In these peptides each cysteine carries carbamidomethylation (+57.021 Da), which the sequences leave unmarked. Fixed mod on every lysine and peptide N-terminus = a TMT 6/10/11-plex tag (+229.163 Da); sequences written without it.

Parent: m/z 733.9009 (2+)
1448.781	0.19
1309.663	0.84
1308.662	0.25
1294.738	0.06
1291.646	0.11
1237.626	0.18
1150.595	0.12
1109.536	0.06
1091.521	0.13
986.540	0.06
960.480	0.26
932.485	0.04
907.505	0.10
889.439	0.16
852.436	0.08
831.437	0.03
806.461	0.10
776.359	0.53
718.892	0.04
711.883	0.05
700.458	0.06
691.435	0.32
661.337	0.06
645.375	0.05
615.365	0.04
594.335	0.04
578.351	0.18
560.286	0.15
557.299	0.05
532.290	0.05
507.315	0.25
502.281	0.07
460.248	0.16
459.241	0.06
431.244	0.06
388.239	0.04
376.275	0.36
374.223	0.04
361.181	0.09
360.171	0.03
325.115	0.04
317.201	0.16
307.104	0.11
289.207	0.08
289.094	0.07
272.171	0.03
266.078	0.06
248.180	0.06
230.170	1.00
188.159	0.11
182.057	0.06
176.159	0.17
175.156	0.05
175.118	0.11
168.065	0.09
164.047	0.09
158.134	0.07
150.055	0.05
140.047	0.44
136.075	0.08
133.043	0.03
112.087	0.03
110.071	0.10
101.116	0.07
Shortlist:
1. SANISEEMK (prob. 99%)
Molecular formula: C56[13C]8H109N13[15N]2O21S
Calculated monoisotopic mass: 1465.7852 Da
Mass error: +1.4 ppm
Explained intensity: 30%
Cleavages seen: 7 of 8
Protein: TELO2-interacting protein 1 homolog (NEMVEDRAFT_v1g133953, A7SVB4)
Location: 111-119
Protein's organism: Nematostella vectensis
Order not fixed by the main ion series: S5-E6
Fragment assignments: 376.275 = y(1) +K; 507.315 = y(2) +M; 852.436 = y(5) +SEE; 1150.595 = y(8) +ANI; 317.201 = b(1) +S; 388.239 = b(2) +A; 502.281 = b(3) +N; 615.365 = b(4) +I; 831.437 = b(6) +SE; 960.480 = b(7) +E; 1091.521 = b(8) +M; 289.207 = a(1); 932.485 = a(7); 230.170 = tag ion

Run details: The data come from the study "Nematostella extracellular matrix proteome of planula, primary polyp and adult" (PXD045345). This sample is of Nematostella vectensis origin. The sample: material: decellularized mesoglea (extracellular matrix). Peptides were produced with trypsin as the protease. Note that the instrument was Q Exactive.